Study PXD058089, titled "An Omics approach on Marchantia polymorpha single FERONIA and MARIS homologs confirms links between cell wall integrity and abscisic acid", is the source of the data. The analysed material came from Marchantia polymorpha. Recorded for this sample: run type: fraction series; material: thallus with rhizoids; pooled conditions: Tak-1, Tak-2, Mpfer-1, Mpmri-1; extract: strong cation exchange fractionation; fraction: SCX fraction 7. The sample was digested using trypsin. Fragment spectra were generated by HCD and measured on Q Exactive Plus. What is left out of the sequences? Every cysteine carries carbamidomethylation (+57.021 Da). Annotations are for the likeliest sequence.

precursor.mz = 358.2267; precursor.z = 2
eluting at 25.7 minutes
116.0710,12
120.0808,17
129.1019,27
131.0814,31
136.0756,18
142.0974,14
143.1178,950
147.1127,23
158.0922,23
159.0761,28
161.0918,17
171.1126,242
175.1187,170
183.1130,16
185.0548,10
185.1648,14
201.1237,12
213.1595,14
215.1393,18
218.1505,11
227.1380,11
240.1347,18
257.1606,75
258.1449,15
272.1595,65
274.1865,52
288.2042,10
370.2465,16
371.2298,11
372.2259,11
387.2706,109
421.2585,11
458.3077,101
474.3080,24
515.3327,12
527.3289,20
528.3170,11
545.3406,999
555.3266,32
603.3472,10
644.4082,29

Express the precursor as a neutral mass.
The neutral mass is 714.439 Da, from (m/z − 1.00728) × 2.

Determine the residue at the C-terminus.
R, arginine.

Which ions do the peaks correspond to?
y1 +R	175.1187
y2 +V	274.1865
y3 +I	387.2706
y4 +A	458.3077
y5 +S	545.3406
y6 +V	644.4082
b2 +AV	171.1126
b3 +S	258.1449
y1-NH3	158.0922
y2-NH3	257.1606
y3-NH3	370.2465
y5-H2O	527.3289
y5-NH3	528.3170
b3-H2O	240.1347
a2	143.1178
int. SA-CO	131.0814
int. SA	159.0761
int. IV-CO	185.1648
int. IV	213.1595
int. SAI	272.1595
int. VSAI	371.2298

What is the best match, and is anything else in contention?
1. AVSAIVR | 0.99

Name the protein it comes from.
Haloacid dehalogenase-like hydrolase domain-containing protein (AXG93_2884s1140, A0A176WM60), residues 237 to 243.

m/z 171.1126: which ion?
The peak at m/z 171.1126 is b2: the first 2 residues (AV), charge 1+.

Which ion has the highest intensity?
m/z 545.3406 = y5; the last 5 residues (SAIVR), charge 1+.

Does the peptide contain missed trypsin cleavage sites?
Zero.